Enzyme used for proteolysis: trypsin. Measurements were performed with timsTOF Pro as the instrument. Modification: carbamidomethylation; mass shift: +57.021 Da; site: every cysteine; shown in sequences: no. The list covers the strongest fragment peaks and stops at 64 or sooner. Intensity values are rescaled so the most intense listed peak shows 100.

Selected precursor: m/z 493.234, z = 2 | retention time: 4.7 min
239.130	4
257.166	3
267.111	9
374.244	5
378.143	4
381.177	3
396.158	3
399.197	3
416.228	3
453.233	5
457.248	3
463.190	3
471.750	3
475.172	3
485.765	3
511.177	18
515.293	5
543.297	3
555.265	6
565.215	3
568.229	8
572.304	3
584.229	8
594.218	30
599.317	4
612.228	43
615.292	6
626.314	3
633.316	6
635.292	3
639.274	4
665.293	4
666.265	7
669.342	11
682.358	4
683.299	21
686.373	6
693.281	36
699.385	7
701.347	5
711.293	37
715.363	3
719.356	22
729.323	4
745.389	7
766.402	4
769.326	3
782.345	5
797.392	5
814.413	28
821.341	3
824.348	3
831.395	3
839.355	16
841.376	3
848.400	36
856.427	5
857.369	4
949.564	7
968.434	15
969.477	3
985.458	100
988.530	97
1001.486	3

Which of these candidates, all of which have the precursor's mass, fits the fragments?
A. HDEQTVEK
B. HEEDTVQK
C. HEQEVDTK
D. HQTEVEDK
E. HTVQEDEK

Best fit: B
Matching the b and y ions to the spectrum gives 2 for A, 9 for B, 4 for C, 2 for D and 2 for E.

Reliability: 0.99
Interpreted peaks: 267.11: b2, 374.24: y3, 378.14: b3-H2O, 396.16: b3, 475.17: EEDT internal, 511.18: b4, 572.30: y5-H2O, 584.23: a5, 594.22: b5-H2O, 612.23: b5, 683.30: a6, 693.28: b6-H2O, 701.35: y6-H2O, 711.29: b6, 719.36: y6, 821.34: b7-H2O, 839.36: b7, 848.40: y7, 985.46: precursor